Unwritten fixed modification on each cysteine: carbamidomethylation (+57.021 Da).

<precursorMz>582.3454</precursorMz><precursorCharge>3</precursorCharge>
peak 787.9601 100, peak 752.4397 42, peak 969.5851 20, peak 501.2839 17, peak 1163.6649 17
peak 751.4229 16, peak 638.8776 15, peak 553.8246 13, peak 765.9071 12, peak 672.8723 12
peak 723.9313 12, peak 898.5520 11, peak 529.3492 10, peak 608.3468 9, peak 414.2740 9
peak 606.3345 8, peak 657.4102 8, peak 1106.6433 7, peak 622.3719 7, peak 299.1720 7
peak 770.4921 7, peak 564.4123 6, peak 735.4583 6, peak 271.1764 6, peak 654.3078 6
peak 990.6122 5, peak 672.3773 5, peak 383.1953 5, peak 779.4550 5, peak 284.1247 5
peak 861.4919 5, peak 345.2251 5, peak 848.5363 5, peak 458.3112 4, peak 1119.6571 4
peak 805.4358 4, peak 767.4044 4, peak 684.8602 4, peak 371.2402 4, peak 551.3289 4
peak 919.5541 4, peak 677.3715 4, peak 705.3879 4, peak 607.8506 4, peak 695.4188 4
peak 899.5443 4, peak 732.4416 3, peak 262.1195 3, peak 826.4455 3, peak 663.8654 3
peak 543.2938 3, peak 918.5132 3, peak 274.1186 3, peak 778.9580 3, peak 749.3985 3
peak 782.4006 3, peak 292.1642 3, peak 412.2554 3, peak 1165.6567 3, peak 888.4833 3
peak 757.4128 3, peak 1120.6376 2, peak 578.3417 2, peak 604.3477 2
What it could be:
* AVAGGLLGHAQLQALVAR	high
Chemical formula: C77H133N25O21
Calculated monoisotopic mass: 1744.0108 Da
Mass error: +2.1 ppm
Bond coverage: 14 of 17
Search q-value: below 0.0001
Species: Myxococcus xanthus
Precursor neutral mass: 1744.014 Da
Residues the ladder does not order: A1-V2, V16-R18
Assigned peaks:
m/z 271.1764: a4
m/z 299.1720: b4
m/z 345.2251: y3
m/z 412.2554: internal QALV
m/z 458.3112: y4
m/z 529.3492: y5
m/z 553.8246: y10 2+
m/z 638.8776: y12 2+
m/z 657.4102: y6
m/z 695.4188: y13 2+
m/z 723.9313: y14 2+
m/z 752.4397: y15 2+
m/z 770.4921: y7
m/z 779.4550: y16-NH3 2+
m/z 787.9601: y16 2+
m/z 898.5520: y8
m/z 969.5851: y9
m/z 1106.6433: y10
m/z 1163.6649: y11
Likely also present: IEPGEVEAALLAHPAVK, 3+, precursor 581.99. Ions: y4 414.2740, y5 551.3289, y6 622.3719, y8 848.5363, y10 990.6122, y11 1119.6571

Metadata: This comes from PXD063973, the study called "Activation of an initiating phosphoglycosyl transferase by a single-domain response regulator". The sample was taken from Myxococcus xanthus DK 1622. Conditions of this sample: strain: DK1622 background; material: cells. The enzyme used for digestion was trypsin. Mass spectrometer Orbitrap Exploris 480, fragmentation HCD.